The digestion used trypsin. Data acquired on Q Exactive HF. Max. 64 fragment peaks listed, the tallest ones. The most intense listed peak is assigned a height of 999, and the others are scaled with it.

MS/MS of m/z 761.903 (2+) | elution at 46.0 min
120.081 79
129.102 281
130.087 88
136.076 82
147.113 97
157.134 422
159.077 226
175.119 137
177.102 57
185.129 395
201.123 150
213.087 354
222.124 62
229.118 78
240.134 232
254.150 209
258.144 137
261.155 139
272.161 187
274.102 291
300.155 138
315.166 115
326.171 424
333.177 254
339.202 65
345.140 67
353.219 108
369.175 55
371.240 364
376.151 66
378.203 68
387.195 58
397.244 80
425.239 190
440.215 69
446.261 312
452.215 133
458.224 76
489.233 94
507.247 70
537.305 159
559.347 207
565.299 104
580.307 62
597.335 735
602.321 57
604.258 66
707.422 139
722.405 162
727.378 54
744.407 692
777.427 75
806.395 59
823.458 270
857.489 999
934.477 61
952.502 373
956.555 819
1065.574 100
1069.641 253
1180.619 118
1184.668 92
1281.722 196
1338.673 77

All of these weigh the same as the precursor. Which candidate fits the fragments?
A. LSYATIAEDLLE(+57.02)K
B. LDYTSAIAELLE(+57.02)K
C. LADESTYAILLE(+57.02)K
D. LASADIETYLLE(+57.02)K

D, peptide LASADIETYLLE(+57.02)K.

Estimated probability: 0.90
Fragment ions:
129.102,y1-H2O
130.087,y1-NH3
136.076,imm Y
147.113,y1
157.134,a2
185.129,b2
254.150,b3-H2O
272.161,b3
274.102,internal SAD
300.155,internal ADI
315.166,y2-H2O
333.177,y2
345.140,internal ASAD
378.203,internal TYL
440.215,b5-H2O
446.261,y3
458.224,b5
507.247,internal IETY
559.347,y4
722.405,y5
823.458,y6
934.477,y7-H2O
952.502,y7
1065.574,y8
1180.619,y9
1338.673,y11